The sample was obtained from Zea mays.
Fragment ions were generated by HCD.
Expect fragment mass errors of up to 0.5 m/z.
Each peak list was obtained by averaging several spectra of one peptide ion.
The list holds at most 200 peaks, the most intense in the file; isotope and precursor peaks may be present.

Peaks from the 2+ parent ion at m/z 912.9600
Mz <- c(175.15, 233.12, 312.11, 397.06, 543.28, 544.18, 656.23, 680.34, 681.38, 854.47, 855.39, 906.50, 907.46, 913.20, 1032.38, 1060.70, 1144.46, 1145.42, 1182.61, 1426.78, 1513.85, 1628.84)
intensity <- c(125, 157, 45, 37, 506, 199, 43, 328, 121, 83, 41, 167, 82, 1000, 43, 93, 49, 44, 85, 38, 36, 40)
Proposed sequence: VPDSDEEFLLHPATVR (prob. 99%)
Mods: none
Calculated monoisotopic mass: 1823.9054 Da
Matched intensity: 58%
Bond coverage: 10 of 15
Fragment assignments: 543.28 y5, 680.34 y6, 544.18 y5 isotope, 906.50 y8, 175.15 y1, 681.38 y6 isotope, 1182.61 y10, 854.47 y15-H2O++, 907.46 y8 isotope, 312.11 b3, 1032.38 b9, 656.23 y11++, 1628.84 y14, 1426.78 y12, 1513.85 y13